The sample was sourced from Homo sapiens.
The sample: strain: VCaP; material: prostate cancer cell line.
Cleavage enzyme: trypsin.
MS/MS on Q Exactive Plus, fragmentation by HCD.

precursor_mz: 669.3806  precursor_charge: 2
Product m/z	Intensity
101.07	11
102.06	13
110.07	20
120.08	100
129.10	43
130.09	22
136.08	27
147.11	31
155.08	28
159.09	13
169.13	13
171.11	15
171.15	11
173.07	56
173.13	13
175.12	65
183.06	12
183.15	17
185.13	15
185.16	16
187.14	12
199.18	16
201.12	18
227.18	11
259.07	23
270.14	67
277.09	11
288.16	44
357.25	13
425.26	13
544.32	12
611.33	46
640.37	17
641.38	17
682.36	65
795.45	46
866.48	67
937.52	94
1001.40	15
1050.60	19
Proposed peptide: SSLLAAIAGELHR
Probability correct: 99%
Modifications: none; Formula: C58H100N18O18; Theoretical neutral mass: 1336.7463 Da; Share of listed intensity explained: 54%; Backbone bonds with an ion: 8 of 12; Source protein: ATP-binding cassette sub-family C member 10 (ABCC10, Q5T3U5); Organism: Homo sapiens; Precursor neutral mass: 1336.747 Da; Residues the ladder does not order: S1-L3, G9-E10, L11-H12
Identified fragments:
immonium E: 102.06
immonium H: 110.07
int(SL-28): 173.13
y(1): 175.12
int(LA): 185.13
int(LL-28): 199.18
int(SL): 201.12
int(LL): 227.18
b(3)-18: 270.14
b(3): 288.16
y(3): 425.26
y(5): 611.33
y(6): 682.36
y(7): 795.45
y(8): 866.48
y(9): 937.52
y(10): 1050.60